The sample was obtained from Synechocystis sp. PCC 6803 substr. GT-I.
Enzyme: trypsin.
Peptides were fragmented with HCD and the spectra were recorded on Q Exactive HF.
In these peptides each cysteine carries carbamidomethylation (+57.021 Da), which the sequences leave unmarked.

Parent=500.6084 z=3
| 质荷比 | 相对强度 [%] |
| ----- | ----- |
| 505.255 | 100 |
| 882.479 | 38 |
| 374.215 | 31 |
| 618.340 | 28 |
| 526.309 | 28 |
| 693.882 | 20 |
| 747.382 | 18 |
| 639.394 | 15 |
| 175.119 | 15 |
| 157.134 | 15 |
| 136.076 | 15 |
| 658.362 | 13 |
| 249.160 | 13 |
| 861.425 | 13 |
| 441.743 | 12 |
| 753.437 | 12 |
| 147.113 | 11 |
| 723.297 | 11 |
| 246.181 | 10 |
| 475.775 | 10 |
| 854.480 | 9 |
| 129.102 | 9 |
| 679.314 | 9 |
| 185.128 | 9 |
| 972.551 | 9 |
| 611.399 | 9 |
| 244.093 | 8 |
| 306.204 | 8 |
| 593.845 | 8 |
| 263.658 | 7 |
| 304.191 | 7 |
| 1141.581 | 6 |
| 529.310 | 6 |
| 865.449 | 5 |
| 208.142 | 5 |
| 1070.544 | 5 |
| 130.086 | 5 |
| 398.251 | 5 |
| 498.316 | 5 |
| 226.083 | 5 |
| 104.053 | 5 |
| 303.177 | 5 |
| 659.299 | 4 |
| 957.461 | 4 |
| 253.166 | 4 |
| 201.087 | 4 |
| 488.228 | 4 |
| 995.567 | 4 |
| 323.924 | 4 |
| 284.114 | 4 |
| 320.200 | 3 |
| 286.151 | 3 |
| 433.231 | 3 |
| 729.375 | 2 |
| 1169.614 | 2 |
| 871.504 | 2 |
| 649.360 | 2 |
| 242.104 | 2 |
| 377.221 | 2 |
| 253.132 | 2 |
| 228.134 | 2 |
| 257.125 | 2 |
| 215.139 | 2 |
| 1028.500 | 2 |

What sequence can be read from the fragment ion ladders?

Precursor: m/z 500.6084; charge: 3+; neutral mass: 1498.803 Da.

y-ion series, C-terminus onward, starting at 19.018 (water plus a proton):
y1 175.119: +156.101 = R
y2 303.177: +128.058 = Q
y3 374.215: +71.038 = A
y4 505.255: +131.040 = M
y5 618.340: +113.085 = L/I
y6 747.382: +129.042 = E
y7 861.425: +114.043 = N
Subtracting the last y ion from MH+: 638.39 = residues not identified by this step

b ions: N-terminus first, starting mass one proton (1.007):
b? 398.251: +397.244 = residues not identified by this step
b? 526.309: +128.058 = Q
b? 639.394: +113.085 = L/I
b? 753.437: +114.043 = N
b? 882.479: +129.042 = E
b? 995.567: +113.088 = L/I

These singly charged ions give only part of the sequence: [397.244]QLNELMAQR. Mass does not tell L from I, so L stands for either.

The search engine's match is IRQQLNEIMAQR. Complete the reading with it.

397.244: IRQ, 397.244 by calculation
The peptide's calculated mass is 1498.804 Da.

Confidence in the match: 0.99
Assignments:
505.255: y4
882.479: b7
374.215: y3
618.340: y5
526.309: b4
747.382: y6
639.394: b5
175.119: y1
861.425: y7
441.743: b7^2+
753.437: b6
854.480: a7
611.399: a5
244.093: internal NE
263.658: b4^2+
865.449: b7-NH3
398.251: b3
498.316: a4
226.083: internal NE-H2O
104.053: immonium M
303.177: y2
253.166: b2-NH3
488.228: y4-NH3
995.567: b8
320.200: b5^2+
286.151: y2-NH3
433.231: b7-NH3^2+
729.375: y6-H2O
377.221: b6^2+
253.132: y4^2+
228.134: internal LN
257.125: internal QQ